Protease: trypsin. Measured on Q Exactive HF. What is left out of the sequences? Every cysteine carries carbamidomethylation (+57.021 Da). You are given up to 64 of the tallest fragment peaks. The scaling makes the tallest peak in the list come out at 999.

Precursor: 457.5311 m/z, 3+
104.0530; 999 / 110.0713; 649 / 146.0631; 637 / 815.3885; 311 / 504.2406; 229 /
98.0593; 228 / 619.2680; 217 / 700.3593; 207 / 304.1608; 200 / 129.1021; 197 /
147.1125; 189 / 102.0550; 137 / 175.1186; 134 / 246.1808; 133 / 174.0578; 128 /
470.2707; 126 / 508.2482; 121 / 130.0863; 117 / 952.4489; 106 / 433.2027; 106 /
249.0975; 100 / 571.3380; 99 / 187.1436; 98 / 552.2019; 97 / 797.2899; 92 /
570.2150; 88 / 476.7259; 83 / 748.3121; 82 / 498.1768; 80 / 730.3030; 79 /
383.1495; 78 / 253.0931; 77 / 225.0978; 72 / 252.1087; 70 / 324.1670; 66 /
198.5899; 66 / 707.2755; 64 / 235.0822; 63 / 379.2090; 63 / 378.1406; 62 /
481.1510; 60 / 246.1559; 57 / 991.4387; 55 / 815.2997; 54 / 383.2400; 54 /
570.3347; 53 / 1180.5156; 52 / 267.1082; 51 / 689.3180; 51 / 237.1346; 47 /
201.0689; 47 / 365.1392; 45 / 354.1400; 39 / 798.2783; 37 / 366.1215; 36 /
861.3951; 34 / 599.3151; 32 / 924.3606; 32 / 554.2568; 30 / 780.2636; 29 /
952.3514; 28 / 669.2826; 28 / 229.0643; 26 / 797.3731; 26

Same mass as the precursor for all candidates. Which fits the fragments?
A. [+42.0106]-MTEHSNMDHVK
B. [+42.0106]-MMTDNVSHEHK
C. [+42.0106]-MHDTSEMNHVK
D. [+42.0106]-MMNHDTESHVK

It is D, [+42.0106]-MMNHDTESHVK.

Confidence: 99%
Labelled peaks:
immonium M	104.0530
immonium H	110.0713
a1	146.0631
y7	815.3885
y6	700.3593
y1-18	129.1021
y1	147.1125
immonium E	102.0550
y2	246.1808
b1	174.0578
y4	470.2707
y1-17	130.0863
y8	952.4489
y8^2	476.7259
int(MNHD)	498.1768
int(MNH)	383.1495
int(HD)	253.0931
int(SH)	225.0978
int(NH)	252.1087
int(SHV)	324.1670
y3	383.2400
int(HV)	237.1346
int(HDT)	354.1400
y5	599.3151
y7-18	797.3731
Probable second peptide in the scan: IQHEIEDAEER/3 at m/z 456.88, with y1 175.1186, y2 304.1608, b3 379.2090, y3 433.2027, y4 504.2406, b4 508.2482, y5 619.2680, y6 748.3121, y7 861.3951